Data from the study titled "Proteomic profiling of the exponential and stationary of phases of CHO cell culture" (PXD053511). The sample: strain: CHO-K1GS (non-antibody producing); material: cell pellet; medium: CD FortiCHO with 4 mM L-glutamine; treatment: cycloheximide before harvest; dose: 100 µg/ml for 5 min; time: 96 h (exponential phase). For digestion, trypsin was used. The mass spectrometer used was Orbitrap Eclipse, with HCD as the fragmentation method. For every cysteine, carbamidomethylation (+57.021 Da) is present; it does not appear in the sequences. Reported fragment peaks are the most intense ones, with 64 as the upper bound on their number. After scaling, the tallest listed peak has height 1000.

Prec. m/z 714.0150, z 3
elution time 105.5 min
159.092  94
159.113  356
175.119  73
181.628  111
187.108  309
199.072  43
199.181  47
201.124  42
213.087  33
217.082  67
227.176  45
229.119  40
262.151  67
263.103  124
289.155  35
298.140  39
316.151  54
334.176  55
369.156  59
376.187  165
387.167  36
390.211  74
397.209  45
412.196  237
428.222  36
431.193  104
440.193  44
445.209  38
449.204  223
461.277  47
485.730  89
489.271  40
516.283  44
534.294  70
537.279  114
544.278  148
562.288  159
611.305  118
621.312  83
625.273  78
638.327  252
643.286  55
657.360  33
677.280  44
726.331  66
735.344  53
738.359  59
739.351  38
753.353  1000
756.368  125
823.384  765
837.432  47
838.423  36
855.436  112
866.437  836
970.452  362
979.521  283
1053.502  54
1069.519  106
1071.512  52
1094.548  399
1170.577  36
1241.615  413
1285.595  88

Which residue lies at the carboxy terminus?
Residue: lysine (K).

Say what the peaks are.
y5 at 611.31 | y6 +D at 726.33 | y7 +P at 823.38 | y7 2+ at 412.20 | y8 +F at 970.45 | y8 2+ at 485.73 | y9 +V at 1069.52 | y11 +SE at 1285.60 | b3 +EAW at 387.17 | b6 +AQG at 643.29 | b7 +L at 756.37 | b8 +V at 855.44 | b10 +SE at 1071.51 | b11 +V at 1170.58 | b3-H2O at 369.16 | b4-H2O at 440.19 | b6-H2O at 625.27 | b7-H2O at 738.36 | b8-H2O at 837.43 | b10-H2O at 1053.50 | int. VSE-H2O at 298.14 | int. VSE at 316.15 | int. EVF at 376.19 | int. PDSTFE at 677.28 | imm(W) at 159.09

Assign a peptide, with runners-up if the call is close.
EAWAQGLVSEVFPDSTFEK [0.99]
Likely co-fragmented peptide: SVFDLIDTFQSR, charge 2, m/z 714.36; its peaks: y1 at 175.12 | b2 at 187.11 | y2 at 262.15 | b3 at 334.18 | y3 at 390.21 | b4 at 449.20 | y4 at 537.28 | b5 at 562.29 | y5 at 638.33 | y6 at 753.35 | y7 at 866.44 | y8 at 979.52 | y9 at 1094.55 | y10 at 1241.62